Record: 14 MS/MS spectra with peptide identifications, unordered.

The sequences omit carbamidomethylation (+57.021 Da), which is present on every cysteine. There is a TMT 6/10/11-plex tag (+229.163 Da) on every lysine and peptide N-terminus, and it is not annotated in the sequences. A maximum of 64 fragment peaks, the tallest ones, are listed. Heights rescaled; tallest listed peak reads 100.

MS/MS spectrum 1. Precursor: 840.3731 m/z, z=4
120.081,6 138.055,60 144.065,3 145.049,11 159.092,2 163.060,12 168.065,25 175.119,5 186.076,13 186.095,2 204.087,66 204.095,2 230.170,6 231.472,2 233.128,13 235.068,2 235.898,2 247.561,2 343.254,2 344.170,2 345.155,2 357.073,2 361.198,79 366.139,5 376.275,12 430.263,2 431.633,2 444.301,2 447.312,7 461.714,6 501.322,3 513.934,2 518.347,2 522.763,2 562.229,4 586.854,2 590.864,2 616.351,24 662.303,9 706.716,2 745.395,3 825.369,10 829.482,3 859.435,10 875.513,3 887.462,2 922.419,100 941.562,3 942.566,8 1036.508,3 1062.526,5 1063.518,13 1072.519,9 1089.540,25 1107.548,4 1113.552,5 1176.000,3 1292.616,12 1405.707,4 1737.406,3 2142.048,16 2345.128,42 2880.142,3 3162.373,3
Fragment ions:
| m/z | ion |
|---|---|
| 120.081 | F immonium |
| 138.055 | oxonium HexNAc fragment |
| 144.065 | oxonium HexNAc fragment |
| 159.092 | W immonium |
| 168.065 | oxonium HexNAc-2H2O |
| 175.119 | y(1) |
| 186.076 | oxonium HexNAc-H2O |
| 204.087 | oxonium HexNAc |
| 230.170 | tag ion |
| 343.254 | b(1) |
| 344.170 | y(2)-NH3 |
| 361.198 | y(2) |
| 366.139 | oxonium HexHexNAc |
| 444.301 | b(2) |
| 461.714 | y(6)++ |
| 501.322 | b(3) |
| 562.229 | int(PYWD) |
| 616.351 | b(4) |
| 662.303 | y(4) |
| 745.395 | b(5) |
| 825.369 | y(5) |
| 859.435 | b(6) |
| 922.419 | y(6) |
| 1089.540 | b(8)-H2O |
| 1107.548 | b(8) |
| 2142.048 | Y0 |
| 2345.128 | Y1 |
Sequence: LTGDEN[Glycan:HexNAc2Hex5]FTIPYWDWR [90%]
Mods: an N-glycan of composition HexNAc2Hex5 on N6
Error: -0.5 ppm
Explained intensity: 76%
Protein match: Tyrosinase (TYR, P14679)
Precursor neutral mass: 3357.463 Da

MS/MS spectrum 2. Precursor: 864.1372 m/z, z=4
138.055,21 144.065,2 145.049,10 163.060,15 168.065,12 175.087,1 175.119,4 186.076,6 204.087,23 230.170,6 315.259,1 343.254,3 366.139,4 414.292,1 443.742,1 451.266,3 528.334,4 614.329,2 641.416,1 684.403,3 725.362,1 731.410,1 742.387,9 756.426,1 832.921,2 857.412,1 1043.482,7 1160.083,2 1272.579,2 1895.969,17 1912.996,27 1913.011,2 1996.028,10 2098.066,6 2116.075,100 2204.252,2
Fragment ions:
| m/z | ion |
|---|---|
| 138.055 | oxonium HexNAc fragment |
| 144.065 | oxonium HexNAc fragment |
| 168.065 | oxonium HexNAc-2H2O |
| 175.119 | y(1) |
| 186.076 | oxonium HexNAc-H2O |
| 204.087 | oxonium HexNAc |
| 230.170 | tag ion |
| 315.259 | a(1) |
| 343.254 | b(1) |
| 366.139 | oxonium HexHexNAc |
| 414.292 | b(2) |
| 451.266 | y(3) |
| 528.334 | b(3) |
| 614.329 | y(4) |
| 641.416 | b(4) |
| 725.362 | y(5)-NH3 |
| 742.387 | y(5) |
| 857.412 | y(6) |
| 1043.482 | y(8) |
| 1160.083 | Y2++ |
| 1272.579 | y(10) |
| 1912.996 | Y0 |
| 2116.075 | Y1 |
Sequence: LAN[Glycan:HexNAc2Hex7]LTQGEDQYYLR [90%]
Mods: an N-glycan of composition HexNAc2Hex7 on N3
Error: +0.5 ppm
Explained intensity: 77%
Protein match: Clusterin (CLU, P10909)
Precursor neutral mass: 3452.520 Da

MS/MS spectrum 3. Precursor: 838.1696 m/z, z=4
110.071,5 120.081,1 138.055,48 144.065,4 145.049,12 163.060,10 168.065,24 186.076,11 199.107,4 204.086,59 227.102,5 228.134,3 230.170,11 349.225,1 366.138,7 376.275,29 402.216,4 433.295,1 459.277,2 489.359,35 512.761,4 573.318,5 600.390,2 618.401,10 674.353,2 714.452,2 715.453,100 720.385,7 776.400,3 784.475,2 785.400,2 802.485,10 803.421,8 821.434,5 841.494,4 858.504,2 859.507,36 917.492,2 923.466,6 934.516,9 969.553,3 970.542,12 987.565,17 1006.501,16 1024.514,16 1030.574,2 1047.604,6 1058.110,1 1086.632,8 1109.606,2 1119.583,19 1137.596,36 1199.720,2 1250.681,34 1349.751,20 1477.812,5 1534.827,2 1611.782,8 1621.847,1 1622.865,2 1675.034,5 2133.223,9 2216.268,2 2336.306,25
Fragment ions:
| m/z | ion |
|---|---|
| 120.081 | F immonium |
| 138.055 | oxonium HexNAc fragment |
| 144.065 | oxonium HexNAc fragment |
| 168.065 | oxonium HexNAc-2H2O |
| 186.076 | oxonium HexNAc-H2O |
| 199.107 | int(PE-CO) |
| 204.086 | oxonium HexNAc |
| 227.102 | int(PE) |
| 228.134 | int(VQ) |
| 230.170 | tag ion |
| 349.225 | y(4)-H2O++ |
| 366.138 | oxonium HexHexNAc |
| 376.275 | y(1) |
| 459.277 | b(2) |
| 489.359 | y(2) |
| 573.318 | b(3) |
| 600.390 | y(3)-H2O |
| 618.401 | y(3) |
| 715.453 | y(4) |
| 720.385 | b(4) |
| 784.475 | y(5)-H2O |
| 802.485 | y(5) |
| 803.421 | b(5)-H2O |
| 821.434 | b(5) |
| 841.494 | y(6)-H2O |
| 859.507 | y(6) |
| 917.492 | b(6)-NH3 |
| 934.516 | b(6) |
| 969.553 | y(7)-H2O |
| 970.542 | y(7)-NH3 |
| 987.565 | y(7) |
| 1030.574 | b(7)-NH3 |
| 1047.604 | b(7) |
| 1086.632 | y(8) |
| 1199.720 | y(9) |
| 2133.223 | Y0 |
| 2336.306 | Y1 |
Sequence: TQN[Glycan:HexNAc2Hex5]FTLLVQGSPELK [90%]
Mods: an N-glycan of composition HexNAc2Hex5 on N3
Error: +0.5 ppm
Explained intensity: 70%
Protein match: Basal cell adhesion molecule (BCAM, P50895)
Precursor neutral mass: 3348.649 Da

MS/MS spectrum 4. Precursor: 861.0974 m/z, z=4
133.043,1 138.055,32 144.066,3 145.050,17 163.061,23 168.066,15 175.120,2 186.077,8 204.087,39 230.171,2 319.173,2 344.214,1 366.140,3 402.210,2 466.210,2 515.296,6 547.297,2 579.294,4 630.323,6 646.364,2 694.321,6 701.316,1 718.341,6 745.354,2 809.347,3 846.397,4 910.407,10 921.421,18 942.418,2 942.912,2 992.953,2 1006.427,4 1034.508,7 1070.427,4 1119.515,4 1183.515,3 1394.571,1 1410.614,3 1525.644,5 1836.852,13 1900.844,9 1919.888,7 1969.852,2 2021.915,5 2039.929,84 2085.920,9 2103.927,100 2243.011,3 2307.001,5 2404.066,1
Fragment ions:
| m/z | ion |
|---|---|
| 133.043 | C(cam) immonium |
| 138.055 | oxonium HexNAc fragment |
| 144.066 | oxonium HexNAc fragment |
| 168.066 | oxonium HexNAc-2H2O |
| 175.120 | y(1) |
| 186.077 | oxonium HexNAc-H2O |
| 204.087 | oxonium HexNAc |
| 230.171 | tag ion |
| 319.173 | y(3) |
| 344.214 | b(1) |
| 366.140 | oxonium HexHexNAc |
| 402.210 | y(4)-CH4SO |
| 466.210 | y(4) |
| 515.296 | y(5)-CH4SO |
| 579.294 | y(5) |
| 630.323 | y(6)-CH4SO |
| 694.321 | y(6) |
| 701.316 | b(4)-NH3 |
| 718.341 | b(4) |
| 745.354 | y(7)-CH4SO |
| 809.347 | y(7) |
| 846.397 | y(8)-CH4SO |
| 1006.427 | y(9)-CH4SO |
| 1070.427 | y(9) |
| 1119.515 | y(10)-CH4SO |
| 1183.515 | y(10) |
| 1394.571 | y(12)-CH4SO |
| 1900.844 | Y0 |
| 2103.927 | Y1 |
| 2307.001 | Y2 |
Sequence: N[Glycan:HexNAc2Hex7]VCDICTDDLM[Oxidation]GSR [90%]
Mods: an N-glycan of composition HexNAc2Hex7 on N1 and oxidation on M11
Error: -0.2 ppm
Explained intensity: 57%
Protein match: 5,6-dihydroxyindole-2-carboxylic acid oxidase (TYRP1, P17643)
Precursor neutral mass: 3440.360 Da

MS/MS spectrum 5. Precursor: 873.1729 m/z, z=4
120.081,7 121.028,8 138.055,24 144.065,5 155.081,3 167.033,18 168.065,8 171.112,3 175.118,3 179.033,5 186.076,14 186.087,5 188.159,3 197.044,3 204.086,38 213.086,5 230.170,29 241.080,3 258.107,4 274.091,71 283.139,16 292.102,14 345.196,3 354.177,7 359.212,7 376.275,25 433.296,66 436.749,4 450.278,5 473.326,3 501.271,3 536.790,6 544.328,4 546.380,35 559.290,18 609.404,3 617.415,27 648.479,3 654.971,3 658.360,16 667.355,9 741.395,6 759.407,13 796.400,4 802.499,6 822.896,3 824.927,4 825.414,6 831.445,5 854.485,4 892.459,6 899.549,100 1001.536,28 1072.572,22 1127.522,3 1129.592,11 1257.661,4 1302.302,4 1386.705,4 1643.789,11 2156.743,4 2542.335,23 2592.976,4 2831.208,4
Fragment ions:
| m/z | ion |
|---|---|
| 138.055 | oxonium HexNAc fragment |
| 144.065 | oxonium HexNAc fragment |
| 155.081 | int(PG) |
| 168.065 | oxonium HexNAc-2H2O |
| 171.112 | int(LG) |
| 186.076 | oxonium HexNAc-H2O |
| 186.087 | int(GQ) |
| 204.086 | oxonium HexNAc |
| 230.170 | tag ion |
| 258.107 | int(EQ) |
| 274.091 | oxonium NeuAc-H2O |
| 283.139 | int(PGQ) |
| 292.102 | oxonium NeuAc |
| 354.177 | int(PGQA) |
| 359.212 | b(1) |
| 376.275 | y(1) |
| 433.296 | y(2) |
| 450.278 | y(7)++ |
| 546.380 | y(3) |
| 559.290 | b(3) |
| 617.415 | y(4) |
| 658.360 | b(4) |
| 741.395 | b(5)-H2O |
| 759.407 | b(5) |
| 802.499 | y(6) |
| 854.485 | b(6)-H2O |
| 899.549 | y(7) |
| 1001.536 | b(7) |
| 1072.572 | b(8) |
| 1129.592 | b(9) |
| 1257.661 | b(11) |
| 1386.705 | b(12) |
| 1643.789 | b(14) |
| 2542.335 | Y0 |
Sequence: EAEVT[Glycan:O-HexNAc1Hex1NeuAc2]LEAGGAEQEPGQALGK [90%]
Mods: O-linked sugar of composition HexNAc1Hex1NeuAc2 on T5
Error: +1.9 ppm
Explained intensity: 83%
Protein match: Cadherin-3 (CDH3, P22223)
Precursor neutral mass: 3488.662 Da

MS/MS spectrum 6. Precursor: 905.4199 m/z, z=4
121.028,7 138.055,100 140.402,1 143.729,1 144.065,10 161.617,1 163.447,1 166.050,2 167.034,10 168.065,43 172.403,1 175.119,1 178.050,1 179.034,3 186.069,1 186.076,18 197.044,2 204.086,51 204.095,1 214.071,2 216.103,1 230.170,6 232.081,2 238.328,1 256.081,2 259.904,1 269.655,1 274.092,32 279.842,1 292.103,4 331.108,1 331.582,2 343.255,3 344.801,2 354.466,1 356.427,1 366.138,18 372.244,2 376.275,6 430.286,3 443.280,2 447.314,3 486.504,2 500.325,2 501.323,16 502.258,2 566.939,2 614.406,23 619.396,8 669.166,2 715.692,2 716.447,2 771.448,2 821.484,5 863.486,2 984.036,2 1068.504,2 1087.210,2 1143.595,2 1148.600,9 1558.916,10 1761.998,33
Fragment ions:
| m/z | ion |
|---|---|
| 138.055 | oxonium HexNAc fragment |
| 144.065 | oxonium HexNAc fragment |
| 168.065 | oxonium HexNAc-2H2O |
| 186.076 | oxonium HexNAc-H2O |
| 204.086 | oxonium HexNAc |
| 230.170 | tag ion |
| 274.092 | oxonium NeuAc-H2O |
| 292.103 | oxonium NeuAc |
| 343.255 | b(1) |
| 366.138 | oxonium HexHexNAc |
| 376.275 | y(1) |
| 430.286 | b(2) |
| 447.314 | y(2) |
| 501.323 | b(3) |
| 614.406 | b(4) |
| 619.396 | y(4) |
| 1558.916 | Y0 |
| 1761.998 | Y1 |
Sequence: LSAIPNDTAAK, glycosylated (about 2060 Da of glycan, composition uncertain) [90%]
Precursor neutral mass: 3617.650 Da

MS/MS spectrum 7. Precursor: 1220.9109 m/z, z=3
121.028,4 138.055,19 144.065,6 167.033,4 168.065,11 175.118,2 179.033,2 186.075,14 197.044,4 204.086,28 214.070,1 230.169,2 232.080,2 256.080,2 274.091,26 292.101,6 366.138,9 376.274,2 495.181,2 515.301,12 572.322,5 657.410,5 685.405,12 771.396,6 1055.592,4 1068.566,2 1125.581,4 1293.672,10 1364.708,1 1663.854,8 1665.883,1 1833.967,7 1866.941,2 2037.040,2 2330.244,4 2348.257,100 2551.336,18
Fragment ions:
| m/z | ion |
|---|---|
| 138.055 | oxonium HexNAc fragment |
| 144.065 | oxonium HexNAc fragment |
| 168.065 | oxonium HexNAc-2H2O |
| 175.118 | y(1) |
| 186.075 | oxonium HexNAc-H2O |
| 204.086 | oxonium HexNAc |
| 230.169 | tag ion |
| 274.091 | oxonium NeuAc-H2O |
| 292.101 | oxonium NeuAc |
| 366.138 | oxonium HexHexNAc |
| 515.301 | b(3) |
| 572.322 | b(4) |
| 657.410 | a(5) |
| 685.405 | b(5) |
| 771.396 | y(6) |
| 1055.592 | b(9) |
| 1068.566 | y(9) |
| 1125.581 | y(10) |
| 1293.672 | y(12) |
| 1364.708 | y(13) |
| 1663.854 | y(16) |
| 1833.967 | y(18) |
| 2348.257 | Y0 |
| 2551.336 | Y1 |
Sequence: GLDGLPTTAPAGPSLPIQEER plus O-linked sugar of composition HexNAc2Hex2NeuAc2 (+1312.455 Da), site not determined [90%]
Precursor neutral mass: 3659.711 Da

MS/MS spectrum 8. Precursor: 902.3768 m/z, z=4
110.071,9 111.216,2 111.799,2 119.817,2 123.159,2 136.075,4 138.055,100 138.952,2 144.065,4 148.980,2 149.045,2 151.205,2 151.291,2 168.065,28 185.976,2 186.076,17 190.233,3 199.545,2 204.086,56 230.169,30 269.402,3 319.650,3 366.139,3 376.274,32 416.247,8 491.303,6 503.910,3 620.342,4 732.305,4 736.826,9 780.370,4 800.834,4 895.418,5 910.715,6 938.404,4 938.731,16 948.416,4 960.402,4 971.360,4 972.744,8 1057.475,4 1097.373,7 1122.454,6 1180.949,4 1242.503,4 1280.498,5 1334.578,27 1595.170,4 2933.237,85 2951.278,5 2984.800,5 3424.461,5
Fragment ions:
| m/z | ion |
|---|---|
| 110.071 | H immonium |
| 136.075 | Y immonium |
| 138.055 | oxonium HexNAc fragment |
| 144.065 | oxonium HexNAc fragment |
| 168.065 | oxonium HexNAc-2H2O |
| 186.076 | oxonium HexNAc-H2O |
| 204.086 | oxonium HexNAc |
| 230.169 | tag ion |
| 366.139 | oxonium HexHexNAc |
| 376.274 | y(1) |
| 416.247 | b(1) |
| 491.303 | y(2) |
| 620.342 | y(3) |
| 780.370 | y(4) |
| 910.715 | Y0+++ |
| 1057.475 | y(6) |
| 1122.454 | b(7) |
| 1334.578 | y(9) |
| 2933.237 | Y1 |
Sequence: WGQNCSCHHGGYYNCEDK, glycosylated (about 876 Da of glycan, composition uncertain) [90%]
Precursor neutral mass: 3605.478 Da

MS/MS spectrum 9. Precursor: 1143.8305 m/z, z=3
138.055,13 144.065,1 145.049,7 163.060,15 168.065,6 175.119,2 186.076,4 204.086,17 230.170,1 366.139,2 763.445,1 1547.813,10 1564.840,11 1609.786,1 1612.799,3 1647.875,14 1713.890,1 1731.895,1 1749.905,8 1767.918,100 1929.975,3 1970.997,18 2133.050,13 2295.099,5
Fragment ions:
| m/z | ion |
|---|---|
| 138.055 | oxonium HexNAc fragment |
| 144.065 | oxonium HexNAc fragment |
| 168.065 | oxonium HexNAc-2H2O |
| 175.119 | y(1) |
| 186.076 | oxonium HexNAc-H2O |
| 204.086 | oxonium HexNAc |
| 230.170 | tag ion |
| 366.139 | oxonium HexHexNAc |
| 763.445 | y(6) |
| 1564.840 | Y0 |
| 1767.918 | Y1 |
| 1970.997 | Y2 |
| 2133.050 | Y3 |
| 2295.099 | Y4 |
Sequence: AN[Glycan:HexNAc2Hex9]NSWFQSILR [90%]
Mods: an N-glycan of composition HexNAc2Hex9 on N2
Error: -0.2 ppm
Explained intensity: 76%
Protein match: Nicastrin (NCSTN, Q92542)
Precursor neutral mass: 3428.470 Da

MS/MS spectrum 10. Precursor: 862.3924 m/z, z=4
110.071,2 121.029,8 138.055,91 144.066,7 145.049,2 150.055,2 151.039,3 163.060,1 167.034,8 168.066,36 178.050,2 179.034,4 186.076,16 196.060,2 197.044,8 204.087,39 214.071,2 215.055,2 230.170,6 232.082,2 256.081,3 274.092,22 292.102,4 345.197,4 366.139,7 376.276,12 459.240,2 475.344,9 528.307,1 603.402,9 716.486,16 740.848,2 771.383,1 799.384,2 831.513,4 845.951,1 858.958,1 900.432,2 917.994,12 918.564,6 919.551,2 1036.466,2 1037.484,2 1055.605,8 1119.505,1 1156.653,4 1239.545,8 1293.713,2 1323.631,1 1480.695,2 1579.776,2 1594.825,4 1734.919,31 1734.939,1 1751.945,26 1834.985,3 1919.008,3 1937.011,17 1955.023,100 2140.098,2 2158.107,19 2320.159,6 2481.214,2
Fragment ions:
| m/z | ion |
|---|---|
| 110.071 | H immonium |
| 138.055 | oxonium HexNAc fragment |
| 144.066 | oxonium HexNAc fragment |
| 168.066 | oxonium HexNAc-2H2O |
| 186.076 | oxonium HexNAc-H2O |
| 204.087 | oxonium HexNAc |
| 230.170 | tag ion |
| 274.092 | oxonium NeuAc-H2O |
| 292.102 | oxonium NeuAc |
| 345.197 | b(1) |
| 366.139 | oxonium HexHexNAc |
| 376.276 | y(1) |
| 459.240 | b(2) |
| 475.344 | y(2) |
| 528.307 | y(7)++ |
| 603.402 | y(3) |
| 716.486 | y(4) |
| 831.513 | y(5) |
| 1036.466 | b(7) |
| 1055.605 | y(7) |
| 1156.653 | y(8) |
| 1293.713 | y(9) |
| 1751.945 | Y0 |
| 1955.023 | Y1 |
| 2158.107 | Y2 |
| 2320.159 | Y3 |
Sequence: DNHTHSDIQVK plus an N-glycan near 1695 Da; its composition is open [90%]
Precursor neutral mass: 3445.540 Da

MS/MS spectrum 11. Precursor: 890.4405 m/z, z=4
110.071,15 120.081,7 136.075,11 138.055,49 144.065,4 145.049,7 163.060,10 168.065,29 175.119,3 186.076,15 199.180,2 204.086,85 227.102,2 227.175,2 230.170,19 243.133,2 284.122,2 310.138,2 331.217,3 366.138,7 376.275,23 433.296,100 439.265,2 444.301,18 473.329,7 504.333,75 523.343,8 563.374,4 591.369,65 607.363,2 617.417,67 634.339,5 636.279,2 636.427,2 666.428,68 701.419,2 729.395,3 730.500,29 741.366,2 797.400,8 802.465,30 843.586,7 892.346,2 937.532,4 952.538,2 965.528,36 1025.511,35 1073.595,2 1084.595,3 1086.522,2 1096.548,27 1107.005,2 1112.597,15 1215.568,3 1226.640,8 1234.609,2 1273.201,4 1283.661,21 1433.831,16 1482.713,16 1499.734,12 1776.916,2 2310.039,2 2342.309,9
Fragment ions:
| m/z | ion |
|---|---|
| 120.081 | F immonium |
| 136.075 | Y immonium |
| 138.055 | oxonium HexNAc fragment |
| 144.065 | oxonium HexNAc fragment |
| 168.065 | oxonium HexNAc-2H2O |
| 186.076 | oxonium HexNAc-H2O |
| 199.180 | int(II-CO) |
| 204.086 | oxonium HexNAc |
| 227.175 | int(II) |
| 230.170 | tag ion |
| 243.133 | int(EI) |
| 331.217 | b(1) |
| 366.138 | oxonium HexHexNAc |
| 376.275 | y(1) |
| 433.296 | y(2) |
| 444.301 | b(2) |
| 504.333 | y(3) |
| 563.374 | a(3) |
| 591.369 | b(3) |
| 617.417 | y(4) |
| 636.279 | int(PNYFN) |
| 730.500 | y(5) |
| 802.465 | b(5) |
| 843.586 | y(6) |
| 937.532 | a(6) |
| 965.528 | b(6) |
| 1084.595 | a(7) |
| 1112.597 | b(7) |
| 1226.640 | b(8) |
| 1273.201 | Y1++ |
| 1283.661 | b(9) |
| 1482.713 | b(11)-NH3 |
| 1499.734 | b(11) |
| 2342.309 | Y0 |
Sequence: TLFPNYFN[Glycan:HexNAc2Hex5]GSEIIIAGK [90%]
Mods: an N-glycan of composition HexNAc2Hex5 on N8
Error: +0.4 ppm
Explained intensity: 76%
Protein match: Inter-alpha-trypsin inhibitor heavy chain H5 (ITIH5, Q86UX2)
Precursor neutral mass: 3557.733 Da

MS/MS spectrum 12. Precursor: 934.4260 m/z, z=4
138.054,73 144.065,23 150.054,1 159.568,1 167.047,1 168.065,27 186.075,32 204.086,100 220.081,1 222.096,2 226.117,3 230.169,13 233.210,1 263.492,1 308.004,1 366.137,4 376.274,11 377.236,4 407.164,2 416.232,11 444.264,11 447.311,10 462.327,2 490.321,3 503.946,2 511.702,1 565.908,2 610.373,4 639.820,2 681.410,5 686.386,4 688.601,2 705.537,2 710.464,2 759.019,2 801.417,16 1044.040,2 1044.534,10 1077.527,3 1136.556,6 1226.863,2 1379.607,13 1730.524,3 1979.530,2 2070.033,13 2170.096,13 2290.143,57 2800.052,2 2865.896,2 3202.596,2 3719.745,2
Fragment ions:
| m/z | ion |
|---|---|
| 138.054 | oxonium HexNAc fragment |
| 144.065 | oxonium HexNAc fragment |
| 168.065 | oxonium HexNAc-2H2O |
| 186.075 | oxonium HexNAc-H2O |
| 204.086 | oxonium HexNAc |
| 230.169 | tag ion |
| 366.137 | oxonium HexHexNAc |
| 376.274 | y(1) |
| 444.264 | b(2) |
| 447.311 | y(2) |
| 610.373 | y(3) |
| 681.410 | y(4) |
| 686.386 | b(4) |
| 801.417 | b(5) |
| 1044.040 | Y0++ |
| 1077.527 | b(7) |
| 2290.143 | Y1 |
Sequence: VDLEDFENNTAYAK with an N-glycan of about 1648 Da, composition not settled [90%]
Precursor neutral mass: 3733.675 Da

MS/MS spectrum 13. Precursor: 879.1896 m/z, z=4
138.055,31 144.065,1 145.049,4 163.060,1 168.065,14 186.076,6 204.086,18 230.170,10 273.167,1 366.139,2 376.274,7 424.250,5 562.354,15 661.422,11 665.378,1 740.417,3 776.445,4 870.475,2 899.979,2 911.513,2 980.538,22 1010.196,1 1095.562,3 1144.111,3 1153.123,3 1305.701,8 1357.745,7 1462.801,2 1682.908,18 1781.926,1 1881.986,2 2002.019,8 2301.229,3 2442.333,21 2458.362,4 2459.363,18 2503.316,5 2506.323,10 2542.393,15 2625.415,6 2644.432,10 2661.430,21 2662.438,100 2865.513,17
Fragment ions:
| m/z | ion |
|---|---|
| 138.055 | oxonium HexNAc fragment |
| 144.065 | oxonium HexNAc fragment |
| 168.065 | oxonium HexNAc-2H2O |
| 186.076 | oxonium HexNAc-H2O |
| 204.086 | oxonium HexNAc |
| 230.170 | tag ion |
| 273.167 | y(2)-NH3++ |
| 366.139 | oxonium HexHexNAc |
| 376.274 | y(1) |
| 424.250 | b(2) |
| 562.354 | y(2) |
| 661.422 | y(3) |
| 740.417 | b(10)++ |
| 776.445 | y(4) |
| 899.979 | b(13)++ |
| 980.538 | y(6) |
| 1095.562 | y(7) |
| 1305.701 | y(9) |
| 1462.801 | b(10)-NH3 |
| 1781.926 | b(13)-NH3 |
| 2459.363 | Y0 |
| 2662.438 | Y1 |
| 2865.513 | Y2 |
Sequence: GHTN[Glycan:HexNAc2Hex4]GTKPLDGFDVWK [90%]
Mods: an N-glycan of composition HexNAc2Hex4 on N4
Error: +0.4 ppm
Explained intensity: 67%
Protein match: Arylsulfatase B (ARSB, P15848)
Precursor neutral mass: 3512.729 Da

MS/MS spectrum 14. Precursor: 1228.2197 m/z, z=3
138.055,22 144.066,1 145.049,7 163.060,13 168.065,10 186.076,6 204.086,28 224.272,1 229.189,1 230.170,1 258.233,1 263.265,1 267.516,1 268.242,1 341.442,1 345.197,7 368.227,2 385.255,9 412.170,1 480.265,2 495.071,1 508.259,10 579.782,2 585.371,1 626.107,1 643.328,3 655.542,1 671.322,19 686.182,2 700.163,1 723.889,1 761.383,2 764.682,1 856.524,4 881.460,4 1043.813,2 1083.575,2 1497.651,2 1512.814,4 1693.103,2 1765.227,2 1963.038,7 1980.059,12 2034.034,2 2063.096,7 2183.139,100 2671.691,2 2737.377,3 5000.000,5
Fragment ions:
| m/z | ion |
|---|---|
| 138.055 | oxonium HexNAc fragment |
| 144.066 | oxonium HexNAc fragment |
| 168.065 | oxonium HexNAc-2H2O |
| 186.076 | oxonium HexNAc-H2O |
| 204.086 | oxonium HexNAc |
| 230.170 | tag ion |
| 345.197 | b(1) |
| 368.227 | y(3)-NH3 |
| 385.255 | y(3) |
| 480.265 | a(2) |
| 508.259 | b(2) |
| 585.371 | y(5) |
| 643.328 | a(3) |
| 671.322 | b(3) |
| 856.524 | y(8) |
| 881.460 | b(5) |
| 1980.059 | Y0 |
| 2183.139 | Y1 |
Sequence: DYYPIN[Glycan:HexNAc2Hex8]ESLASLPLR [90%]
Mods: an N-glycan of composition HexNAc2Hex8 on N6
Error: -0.2 ppm
Explained intensity: 75%
Protein match: Putative lipid scramblase CLPTM1 (CLPTM1, O96005)
Precursor neutral mass: 3681.637 Da

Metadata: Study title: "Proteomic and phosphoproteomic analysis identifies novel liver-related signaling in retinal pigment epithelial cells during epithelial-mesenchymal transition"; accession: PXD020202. Organism: Homo sapiens. The proteins were cleaved with trypsin. Mass spectrometer used: Q Exactive. The peak lists were processed by MaxQuant, which moves fragments of known charge to their 1+ m/z.